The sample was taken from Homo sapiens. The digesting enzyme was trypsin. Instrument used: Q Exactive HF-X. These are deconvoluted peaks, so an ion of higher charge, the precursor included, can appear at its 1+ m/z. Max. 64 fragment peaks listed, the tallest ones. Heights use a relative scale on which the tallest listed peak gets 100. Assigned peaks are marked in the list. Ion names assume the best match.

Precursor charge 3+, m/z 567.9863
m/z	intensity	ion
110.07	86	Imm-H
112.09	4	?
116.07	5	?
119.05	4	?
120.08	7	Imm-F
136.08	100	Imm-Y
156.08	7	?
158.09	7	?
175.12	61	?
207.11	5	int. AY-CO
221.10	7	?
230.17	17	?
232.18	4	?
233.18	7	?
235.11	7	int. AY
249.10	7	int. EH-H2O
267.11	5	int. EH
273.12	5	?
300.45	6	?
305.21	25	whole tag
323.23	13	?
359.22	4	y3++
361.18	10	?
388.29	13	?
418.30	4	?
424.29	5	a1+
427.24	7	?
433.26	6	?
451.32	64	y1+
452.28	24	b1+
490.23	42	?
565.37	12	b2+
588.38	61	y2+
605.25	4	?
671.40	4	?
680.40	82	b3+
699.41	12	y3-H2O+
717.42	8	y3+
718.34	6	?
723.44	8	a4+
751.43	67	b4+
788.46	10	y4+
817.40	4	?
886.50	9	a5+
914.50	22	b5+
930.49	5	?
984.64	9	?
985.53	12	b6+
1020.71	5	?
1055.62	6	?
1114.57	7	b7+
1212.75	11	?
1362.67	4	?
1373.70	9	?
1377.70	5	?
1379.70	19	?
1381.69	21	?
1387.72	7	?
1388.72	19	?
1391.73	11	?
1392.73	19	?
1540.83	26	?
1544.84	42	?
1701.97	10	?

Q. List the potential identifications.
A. [TMTpro]-FLDAYAEHK[TMTpro]
Confidence in the match: secure, 99%

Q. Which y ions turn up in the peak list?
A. y1, y2, y3 and y4.

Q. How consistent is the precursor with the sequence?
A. Taking 567.9867 as the calculated m/z, the error equals -0.7 ppm.

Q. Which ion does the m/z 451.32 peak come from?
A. The ion y1+ gives the peak at m/z 451.32; it corresponds to the last residue (K), charge 1+.

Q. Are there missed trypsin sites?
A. It has none.